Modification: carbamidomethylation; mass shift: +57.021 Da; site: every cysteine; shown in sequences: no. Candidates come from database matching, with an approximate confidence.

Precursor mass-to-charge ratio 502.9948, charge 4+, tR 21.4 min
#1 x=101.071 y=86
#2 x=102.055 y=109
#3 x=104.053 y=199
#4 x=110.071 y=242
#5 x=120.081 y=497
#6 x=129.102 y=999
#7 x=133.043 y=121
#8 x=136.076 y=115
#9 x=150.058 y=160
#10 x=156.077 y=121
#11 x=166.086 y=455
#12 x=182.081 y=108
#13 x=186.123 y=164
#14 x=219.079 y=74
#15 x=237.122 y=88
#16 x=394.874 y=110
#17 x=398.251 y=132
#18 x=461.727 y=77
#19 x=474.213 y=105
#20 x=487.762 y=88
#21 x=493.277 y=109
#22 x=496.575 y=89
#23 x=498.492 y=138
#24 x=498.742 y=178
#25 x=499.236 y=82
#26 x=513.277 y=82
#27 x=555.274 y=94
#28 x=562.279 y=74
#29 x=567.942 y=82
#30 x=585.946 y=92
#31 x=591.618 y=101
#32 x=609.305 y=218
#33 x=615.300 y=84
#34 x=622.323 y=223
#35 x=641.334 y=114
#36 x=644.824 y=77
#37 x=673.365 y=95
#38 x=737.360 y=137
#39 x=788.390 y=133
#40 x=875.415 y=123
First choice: CGKAGPGAKGKDMEEGKAAF
Estimated confidence: 90%
Alternatives: nothing close
Organism: Homo sapiens | Observed mass: 2007.950 Da | Residues the ladder does not order: C1-K3, A4-G5, P6-E14, G16-K17
Ion assignments:
- 120.081: imm. F
- 166.086: y1+
- 622.323: y6+
- 104.053: imm. M
- 498.742: p-NH3++++
- 186.123: GK internal
- 498.492: p-H2O++++
- 788.390: y16-NH3++
- 133.043: a1+
- 493.277: y5+
- 102.055: imm. E
- 474.213: b5+
- 591.618: b18+++
- 555.274: y17+++
- 237.122: y2+
- 615.300: b19+++
- 567.942: b17+++

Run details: The sample under study is from Homo sapiens. The sample: material: prefrontal cortex, sarkosyl-insoluble filament extract; clinical group: FTLD-TDP type C; extract: sarkosyl-insoluble, chymotrypsin digest; fraction: 1. Protein digestion was performed with chymotrypsin. Acquisition: HCD on Q Exactive Plus.